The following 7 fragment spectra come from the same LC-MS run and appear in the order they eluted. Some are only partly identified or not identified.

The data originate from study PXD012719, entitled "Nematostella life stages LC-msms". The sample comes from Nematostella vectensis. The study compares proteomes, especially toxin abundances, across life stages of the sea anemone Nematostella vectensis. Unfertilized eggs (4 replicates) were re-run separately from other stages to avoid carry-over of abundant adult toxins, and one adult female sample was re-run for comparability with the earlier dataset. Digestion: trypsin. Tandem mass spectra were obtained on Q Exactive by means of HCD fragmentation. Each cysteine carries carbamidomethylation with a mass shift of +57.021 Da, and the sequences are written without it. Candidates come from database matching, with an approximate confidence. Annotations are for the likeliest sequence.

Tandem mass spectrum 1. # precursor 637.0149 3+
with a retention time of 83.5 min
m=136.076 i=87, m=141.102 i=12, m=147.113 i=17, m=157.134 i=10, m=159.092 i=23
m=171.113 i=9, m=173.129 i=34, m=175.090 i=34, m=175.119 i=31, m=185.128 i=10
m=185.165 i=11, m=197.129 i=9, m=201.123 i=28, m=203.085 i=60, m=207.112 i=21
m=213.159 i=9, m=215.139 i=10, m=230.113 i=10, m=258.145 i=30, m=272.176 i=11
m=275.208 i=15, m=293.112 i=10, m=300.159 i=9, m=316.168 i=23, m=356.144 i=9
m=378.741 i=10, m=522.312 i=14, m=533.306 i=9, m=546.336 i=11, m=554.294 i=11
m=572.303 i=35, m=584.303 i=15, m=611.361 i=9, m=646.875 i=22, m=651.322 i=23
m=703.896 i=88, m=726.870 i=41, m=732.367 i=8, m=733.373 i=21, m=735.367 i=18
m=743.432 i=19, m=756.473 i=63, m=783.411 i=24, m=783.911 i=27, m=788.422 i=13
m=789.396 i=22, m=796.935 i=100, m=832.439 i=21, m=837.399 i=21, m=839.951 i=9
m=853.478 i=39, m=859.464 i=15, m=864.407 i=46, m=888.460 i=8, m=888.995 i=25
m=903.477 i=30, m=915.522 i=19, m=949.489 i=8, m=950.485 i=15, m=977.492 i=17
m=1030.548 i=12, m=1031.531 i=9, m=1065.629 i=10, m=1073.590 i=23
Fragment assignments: 175.119 y1+ | 546.336 y5+ | 756.473 y7+ | 378.741 y7++ | 533.306 y10++ | 611.361 y11++ | 646.875 y12++ | 703.896 y13++ | 796.935 y14++ | 853.478 y15++ | 888.995 y16++ | 203.085 b2+ | 316.168 b3+ | 788.422 y14-NH3++ | 175.090 a2+ | 159.092 immonium W
Candidate peptides:
- MALWNARPPDPLSVGKR selected as M+1 | 0.99
Modifications: none | Matched intensity: 38% | Order not fixed by the main ion series: P8-D10, P11-L12, S13-K16

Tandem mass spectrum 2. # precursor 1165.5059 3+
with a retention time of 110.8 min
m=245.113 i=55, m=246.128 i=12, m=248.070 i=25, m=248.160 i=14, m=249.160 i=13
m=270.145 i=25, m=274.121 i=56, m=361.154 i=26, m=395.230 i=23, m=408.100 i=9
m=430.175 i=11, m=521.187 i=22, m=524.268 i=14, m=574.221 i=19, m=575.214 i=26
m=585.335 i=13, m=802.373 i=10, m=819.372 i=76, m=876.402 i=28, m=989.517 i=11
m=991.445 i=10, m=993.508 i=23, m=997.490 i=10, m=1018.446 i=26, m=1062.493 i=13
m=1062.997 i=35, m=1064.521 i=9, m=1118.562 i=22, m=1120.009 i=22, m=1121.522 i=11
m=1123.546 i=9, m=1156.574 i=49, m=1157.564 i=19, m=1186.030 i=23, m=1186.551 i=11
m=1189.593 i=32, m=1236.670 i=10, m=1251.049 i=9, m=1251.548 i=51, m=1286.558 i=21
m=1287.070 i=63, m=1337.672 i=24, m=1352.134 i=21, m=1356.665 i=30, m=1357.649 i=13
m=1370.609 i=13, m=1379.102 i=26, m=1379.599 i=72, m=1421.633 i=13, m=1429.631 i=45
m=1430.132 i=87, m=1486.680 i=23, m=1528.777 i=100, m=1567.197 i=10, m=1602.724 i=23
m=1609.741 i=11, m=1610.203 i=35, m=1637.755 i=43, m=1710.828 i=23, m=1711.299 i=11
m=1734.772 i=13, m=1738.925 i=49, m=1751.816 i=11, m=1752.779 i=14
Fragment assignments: 248.160 y2+ | 395.230 y3+ | 524.268 y4+ | 802.373 y6+ | 1018.446 y8+ | 1637.755 y14+ | 819.372 y14++ | 1751.816 y15+ | 876.402 y15++ | 1062.493 y18++ | 1120.009 y19++ | 1251.049 y21++ | 1286.558 y22++ | 1379.102 y24++ | 1429.631 y25++ | 274.121 b2+ | 361.154 b3+ | 521.187 b4+ | 991.445 b9+ | 1734.772 y15-NH3+ | 1370.609 y24-NH3++ | 246.128 a2+ | 408.100 internal-CSC | 1062.997 y18++ iso1 | 1251.548 y21++ iso1 | 1287.070 y22++ iso1 | 1379.599 y24++ iso1 | 1430.132 y25++ iso1
Candidate peptides:
- LCSCITGQAMMDCLVNPPRPGDESYDEFTK selected as M+3 | 0.70
- LCSCITGQ[Deamidated]AMMDCLVNPPRPGDESYDEFTK selected as M+2 | 0.20
- LCSCITGQAMMDCLVN[Deamidated]PPRPGDESYDEFTK selected as M+2 | 0.10
A deamidated peptide is hard to tell from a heavier isotope of the unmodified one.
Protein's organism: Nematostella vectensis

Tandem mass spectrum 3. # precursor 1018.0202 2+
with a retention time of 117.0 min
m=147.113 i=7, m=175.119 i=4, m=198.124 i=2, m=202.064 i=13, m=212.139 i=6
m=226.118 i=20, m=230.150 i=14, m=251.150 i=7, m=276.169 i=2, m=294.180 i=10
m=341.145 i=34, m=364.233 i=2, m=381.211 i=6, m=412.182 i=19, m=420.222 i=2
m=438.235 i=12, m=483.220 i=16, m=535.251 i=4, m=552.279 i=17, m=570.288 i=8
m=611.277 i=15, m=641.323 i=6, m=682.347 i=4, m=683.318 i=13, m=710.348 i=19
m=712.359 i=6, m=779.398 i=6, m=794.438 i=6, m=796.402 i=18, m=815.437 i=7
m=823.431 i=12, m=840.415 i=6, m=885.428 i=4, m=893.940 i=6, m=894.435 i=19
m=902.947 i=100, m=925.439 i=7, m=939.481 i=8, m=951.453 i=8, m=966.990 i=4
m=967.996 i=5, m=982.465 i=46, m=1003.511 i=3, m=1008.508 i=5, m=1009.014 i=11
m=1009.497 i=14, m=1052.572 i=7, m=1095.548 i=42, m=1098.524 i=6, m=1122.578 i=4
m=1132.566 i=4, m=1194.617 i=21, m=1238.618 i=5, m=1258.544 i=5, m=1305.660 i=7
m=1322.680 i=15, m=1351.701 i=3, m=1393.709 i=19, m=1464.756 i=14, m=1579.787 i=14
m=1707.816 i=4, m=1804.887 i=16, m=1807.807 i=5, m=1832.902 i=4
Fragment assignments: 147.113 y1+ | 294.180 y2+ | 381.211 y3+ | 438.235 y4+ | 552.279 y5+ | 683.318 y6+ | 796.402 y7+ | 925.439 y8+ | 982.465 y9+ | 1095.548 y10+ | 1194.617 y11+ | 1322.680 y12+ | 1393.709 y13+ | 1464.756 y14+ | 1579.787 y15+ | 1707.816 y16+ | 1804.887 y17+ | 902.947 y17++ | 966.990 y18++ | 230.150 b2+ | 570.288 b5+ | 641.323 b6+ | 712.359 b7+ | 840.415 b8+ | 939.481 b9+ | 1052.572 b10+ | 1238.618 b12+ | 1351.701 b13+ | 276.169 y2-H2O+ | 420.222 y4-H2O+ | 535.251 y5-NH3+ | 483.220 y9-NH3++ | 1305.660 y12-NH3+ | 893.940 y17-H2O++ | 894.435 y17-NH3++ | 212.139 b2-H2O+ | 1008.508 parent-H2O++ | 1009.014 parent-NH3++ | 198.124 internal-PQ-CO | 226.118 internal-PQ | 341.145 internal-PQD | 412.182 internal-PQDA | 611.277 internal-PQDAAQ
Candidate peptides:
- TKPQDAAQVLGELMNGSFK selected as M+1 | 0.99
Modifications: none | Matched intensity: 81% | Protein's organism: Nematostella vectensis | Order not fixed by the main ion series: none

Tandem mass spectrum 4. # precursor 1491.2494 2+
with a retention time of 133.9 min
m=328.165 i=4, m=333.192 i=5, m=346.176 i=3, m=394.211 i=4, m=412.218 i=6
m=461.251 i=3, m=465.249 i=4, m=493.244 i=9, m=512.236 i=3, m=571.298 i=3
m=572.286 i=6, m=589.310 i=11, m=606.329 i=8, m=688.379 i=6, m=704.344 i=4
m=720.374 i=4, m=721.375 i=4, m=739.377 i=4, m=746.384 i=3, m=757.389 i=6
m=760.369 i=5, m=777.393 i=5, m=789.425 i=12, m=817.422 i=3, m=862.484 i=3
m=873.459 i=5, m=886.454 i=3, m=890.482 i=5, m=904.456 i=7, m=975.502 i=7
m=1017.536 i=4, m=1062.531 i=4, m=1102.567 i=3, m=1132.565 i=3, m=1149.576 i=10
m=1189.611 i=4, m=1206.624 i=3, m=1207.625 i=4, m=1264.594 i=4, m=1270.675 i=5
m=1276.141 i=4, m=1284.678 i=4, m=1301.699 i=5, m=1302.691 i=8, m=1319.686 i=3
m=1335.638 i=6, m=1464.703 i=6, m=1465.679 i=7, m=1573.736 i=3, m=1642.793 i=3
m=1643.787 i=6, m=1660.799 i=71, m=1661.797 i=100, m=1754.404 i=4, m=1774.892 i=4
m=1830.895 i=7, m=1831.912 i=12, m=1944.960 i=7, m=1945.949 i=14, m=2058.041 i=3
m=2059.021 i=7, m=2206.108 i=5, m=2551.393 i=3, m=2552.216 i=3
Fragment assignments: 333.192 y2+ | 461.251 y3+ | 589.310 y4+ | 688.379 y5+ | 789.425 y6+ | 975.502 y7+ | 1062.531 y8+ | 1264.594 y10+ | 1335.638 y11+ | 1464.703 y12+ | 1660.799 y14+ | 1944.960 y17+ | 2058.041 y18+ | 1149.576 b11+ | 1206.624 b12+ | 1319.686 b13+ | 1830.895 b18+ | 571.298 y4-H2O+ | 572.286 y4-NH3+ | 1642.793 y14-H2O+ | 1643.787 y14-NH3+ | 412.218 b5-H2O+ | 757.389 b8-H2O+ | 904.456 b9-H2O+ | 1017.536 b10-H2O+ | 1132.565 b11-NH3+ | 1189.611 b12-NH3+ | 1301.699 b13-H2O+ | 1302.691 b13-NH3+ | 328.165 internal-PTF-H2O | 346.176 internal-PTF | 493.244 internal-PTFF | 512.236 internal-PVEAD | 606.329 internal-PTFFI | 720.374 internal-PTFFIN | 721.375 internal-PTFFIN iso1 | 1207.625 b12+ iso1 | 1661.797 y14+ iso1 | 1831.912 b18+ iso1 | 1945.949 y17+ iso1
Candidate peptides:
- TVAGTPTFFINGIPVEADSSWTVQQWK selected as M+2 | 0.55
- TVAGTPTFFIN[Deamidated]GIPVEADSSWTVQQWK selected as M+1 | 0.40
A deamidated peptide is hard to tell from a heavier isotope of the unmodified one.
Protein's organism: Nematostella vectensis

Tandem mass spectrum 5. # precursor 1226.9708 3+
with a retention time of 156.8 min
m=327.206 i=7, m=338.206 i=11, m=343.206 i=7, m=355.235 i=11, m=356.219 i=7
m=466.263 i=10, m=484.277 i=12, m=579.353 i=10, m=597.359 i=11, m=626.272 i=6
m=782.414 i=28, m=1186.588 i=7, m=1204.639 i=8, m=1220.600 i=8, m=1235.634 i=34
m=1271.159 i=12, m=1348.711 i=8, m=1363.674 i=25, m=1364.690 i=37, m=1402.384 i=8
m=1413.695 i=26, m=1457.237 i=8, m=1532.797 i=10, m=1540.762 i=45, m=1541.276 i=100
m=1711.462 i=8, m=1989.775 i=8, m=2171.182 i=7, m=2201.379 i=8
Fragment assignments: 782.414 y7+ | 1204.639 y10+ | 1186.588 y21++ | 1363.674 y25++ | 1540.762 y29++ | 356.219 b3+ | 484.277 b4+ | 597.359 b5+ | 338.206 b3-H2O+ | 466.263 b4-H2O+ | 579.353 b5-H2O+ | 355.235 internal-LLQ | 1541.276 y29++ iso1
Candidate peptides:
- ELLQLPASVGEAPTFGFTEDVASIFFKPQGPLDR selected as M+2 | 0.60

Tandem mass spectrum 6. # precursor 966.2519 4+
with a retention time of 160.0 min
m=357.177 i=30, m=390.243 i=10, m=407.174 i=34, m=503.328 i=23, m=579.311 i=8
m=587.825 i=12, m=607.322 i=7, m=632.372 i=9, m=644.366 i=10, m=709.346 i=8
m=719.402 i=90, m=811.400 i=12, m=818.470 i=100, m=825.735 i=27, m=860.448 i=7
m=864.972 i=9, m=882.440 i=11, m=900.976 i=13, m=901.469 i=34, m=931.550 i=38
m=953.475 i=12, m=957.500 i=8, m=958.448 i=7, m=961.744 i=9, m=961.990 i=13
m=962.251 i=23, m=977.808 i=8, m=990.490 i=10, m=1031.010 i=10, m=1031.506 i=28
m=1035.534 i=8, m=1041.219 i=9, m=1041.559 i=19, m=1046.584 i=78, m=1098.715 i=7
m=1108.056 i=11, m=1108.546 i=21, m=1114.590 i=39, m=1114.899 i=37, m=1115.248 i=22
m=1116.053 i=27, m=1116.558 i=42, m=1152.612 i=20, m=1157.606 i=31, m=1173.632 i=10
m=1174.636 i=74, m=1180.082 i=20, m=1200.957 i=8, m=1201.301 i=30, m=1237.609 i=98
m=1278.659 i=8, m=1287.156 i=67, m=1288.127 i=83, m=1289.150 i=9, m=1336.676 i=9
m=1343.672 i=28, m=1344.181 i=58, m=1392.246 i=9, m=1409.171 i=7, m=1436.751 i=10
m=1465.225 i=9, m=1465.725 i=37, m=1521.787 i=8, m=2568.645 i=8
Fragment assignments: 390.243 y3+ | 503.328 y4+ | 632.372 y5+ | 719.402 y6+ | 818.470 y7+ | 931.550 y8+ | 1046.584 y9+ | 1174.636 y10+ | 587.825 y10++ | 644.366 y11++ | 957.500 y26+++ | 1200.957 y32+++ | 407.174 b3+ | 990.490 b8+ | 709.346 b12++ | 900.976 b16++ | 1031.010 b18++ | 1116.053 b20++ | 1180.082 b21++ | 1237.609 b22++ | 1287.156 b23++ | 1343.672 b24++ | 1465.225 b26++ | 1521.787 b27++ | 1157.606 b31+++ | 579.311 y10-NH3++ | 357.177 internal-LQD | 1031.506 b18++ iso1 | 1116.558 b20++ iso1 | 1201.301 y32+++ iso1 | 1344.181 b24++ iso1 | 1465.725 b26++ iso1
Candidate peptides:
- MQFLGYHLNIAEVGARMEGLQDVIQDIVSEIKSR selected as M+2 | 0.99
Modifications: none | Matched intensity: 67% | Protein's organism: Nematostella vectensis | Order not fixed by the main ion series: M1-Q2, L4-L8, N9-E12, V13-R16, M17-E18, G19-L20, K32-R34

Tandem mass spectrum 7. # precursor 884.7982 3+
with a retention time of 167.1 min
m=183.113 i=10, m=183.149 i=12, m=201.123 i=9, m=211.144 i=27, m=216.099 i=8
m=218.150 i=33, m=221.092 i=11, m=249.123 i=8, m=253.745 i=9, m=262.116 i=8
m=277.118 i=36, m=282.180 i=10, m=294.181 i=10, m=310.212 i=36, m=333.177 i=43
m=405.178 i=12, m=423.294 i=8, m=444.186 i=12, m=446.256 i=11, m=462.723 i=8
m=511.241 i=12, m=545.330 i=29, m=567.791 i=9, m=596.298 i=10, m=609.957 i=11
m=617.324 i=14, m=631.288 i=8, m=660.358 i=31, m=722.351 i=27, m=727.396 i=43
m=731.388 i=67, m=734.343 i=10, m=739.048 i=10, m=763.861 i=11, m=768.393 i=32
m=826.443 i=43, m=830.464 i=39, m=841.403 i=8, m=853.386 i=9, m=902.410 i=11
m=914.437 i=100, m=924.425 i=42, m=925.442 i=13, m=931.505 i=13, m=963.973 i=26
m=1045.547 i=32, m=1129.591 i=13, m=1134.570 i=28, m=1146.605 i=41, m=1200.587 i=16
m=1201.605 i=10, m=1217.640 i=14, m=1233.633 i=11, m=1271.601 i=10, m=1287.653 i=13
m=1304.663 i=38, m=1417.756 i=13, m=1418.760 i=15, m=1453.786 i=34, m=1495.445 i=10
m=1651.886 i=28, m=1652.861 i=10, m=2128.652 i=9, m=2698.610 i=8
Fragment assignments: 218.150 y2+ | 333.177 y3+ | 446.256 y4+ | 545.330 y5+ | 660.358 y6+ | 731.388 y7+ | 830.464 y8+ | 931.505 y9+ | 1045.547 y10+ | 1146.605 y11+ | 1217.640 y12+ | 1304.663 y13+ | 1417.756 y14+ | 277.118 b2+ | 405.178 b3+ | 722.351 b6+ | 853.386 b7+ | 924.425 b8+ | 1134.570 b10+ | 1233.633 b11+ | 201.123 y2-NH3+ | 1129.591 y11-NH3+ | 1287.653 y13-NH3+ | 444.186 b4-H2O+ | 249.123 a2+ | 183.149 internal-PL-CO | 211.144 internal-PL | 216.099 internal-TN | 282.180 internal-APL | 310.212 internal-PLV | 423.294 internal-PLVL | 1418.760 y14+ iso1
Candidate peptides:
- FEQGFIMAPLVLSATNTVADVIDAK selected as M+2 | 0.99
Modifications: none | Matched intensity: 57% | Protein's organism: Nematostella vectensis | Order not fixed by the main ion series: F1-E2, G4-I6, P9-L10, A24-K25